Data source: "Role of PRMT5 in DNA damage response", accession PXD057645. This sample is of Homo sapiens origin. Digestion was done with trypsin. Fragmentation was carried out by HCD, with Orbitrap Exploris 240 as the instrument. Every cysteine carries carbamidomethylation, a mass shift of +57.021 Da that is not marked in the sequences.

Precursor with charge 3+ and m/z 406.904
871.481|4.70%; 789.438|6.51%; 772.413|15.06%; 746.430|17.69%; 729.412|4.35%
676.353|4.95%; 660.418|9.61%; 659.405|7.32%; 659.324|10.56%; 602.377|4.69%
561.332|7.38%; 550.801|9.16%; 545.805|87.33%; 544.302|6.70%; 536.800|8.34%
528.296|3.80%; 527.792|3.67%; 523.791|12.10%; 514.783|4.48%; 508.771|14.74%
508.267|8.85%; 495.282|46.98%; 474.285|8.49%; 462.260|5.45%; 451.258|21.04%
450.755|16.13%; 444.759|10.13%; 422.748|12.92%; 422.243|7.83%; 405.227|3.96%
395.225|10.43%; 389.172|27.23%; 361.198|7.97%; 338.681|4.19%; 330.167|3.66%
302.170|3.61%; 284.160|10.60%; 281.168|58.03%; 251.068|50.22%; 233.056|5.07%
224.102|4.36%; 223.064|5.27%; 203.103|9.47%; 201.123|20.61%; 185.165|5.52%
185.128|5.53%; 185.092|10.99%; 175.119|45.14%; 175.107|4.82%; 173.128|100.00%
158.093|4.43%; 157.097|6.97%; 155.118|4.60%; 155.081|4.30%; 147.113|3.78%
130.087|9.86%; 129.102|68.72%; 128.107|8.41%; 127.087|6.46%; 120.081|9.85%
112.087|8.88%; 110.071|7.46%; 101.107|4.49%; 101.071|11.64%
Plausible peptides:
#1 KTTVLDVMRR [99%]
Molecular formula: C51H95N17O15S | Calculated mass: 1217.6914 Da | Matched intensity: 40% | Cleavages seen: 8 of 9 | Precursor neutral mass: 1217.690 Da | Stretches of unproven order: M8-R9
Ion assignments:
871.481|4.70% (y7-NH3); 789.438|6.51% (y6); 772.413|15.06% (y6-NH3); 746.430|17.69% (unassigned); 729.412|4.35% (unassigned)
676.353|4.95% (y5); 660.418|9.61% (unassigned); 659.405|7.32% (unassigned); 659.324|10.56% (y5-NH3); 602.377|4.69% (unassigned)
561.332|7.38% (y4); 550.801|9.16% (unassigned); 545.805|87.33% (y9(2+)); 544.302|6.70% (y4-NH3); 536.800|8.34% (y9-H2O(2+))
528.296|3.80% (unassigned); 527.792|3.67% (unassigned); 523.791|12.10% (unassigned); 514.783|4.48% (unassigned); 508.771|14.74% (unassigned)
508.267|8.85% (unassigned); 495.282|46.98% (y8(2+)); 474.285|8.49% (unassigned); 462.260|5.45% (y3); 451.258|21.04% (unassigned)
450.755|16.13% (unassigned); 444.759|10.13% (y7(2+)); 422.748|12.92% (unassigned); 422.243|7.83% (unassigned); 405.227|3.96% (unassigned)
395.225|10.43% (y6(2+)); 389.172|27.23% (unassigned); 361.198|7.97% (unassigned); 338.681|4.19% (y5(2+)); 330.167|3.66% (y5-NH3(2+))
302.170|3.61% (int TTV); 284.160|10.60% (int TTV-H2O); 281.168|58.03% (y4(2+)); 251.068|50.22% (unassigned); 233.056|5.07% (unassigned)
224.102|4.36% (unassigned); 223.064|5.27% (unassigned); 203.103|9.47% (unassigned); 201.123|20.61% (unassigned); 185.165|5.52% (unassigned)
185.128|5.53% (unassigned); 185.092|10.99% (unassigned); 175.119|45.14% (y1); 175.107|4.82% (unassigned); 173.128|100.00% (unassigned)
158.093|4.43% (y1-NH3); 157.097|6.97% (b3-H2O(2+)); 155.118|4.60% (unassigned); 155.081|4.30% (unassigned); 147.113|3.78% (unassigned)
130.087|9.86% (unassigned); 129.102|68.72% (unassigned); 128.107|8.41% (unassigned); 127.087|6.46% (unassigned); 120.081|9.85% (unassigned)
112.087|8.88% (imm R-NH3); 110.071|7.46% (unassigned); 101.107|4.49% (a1); 101.071|11.64% (unassigned)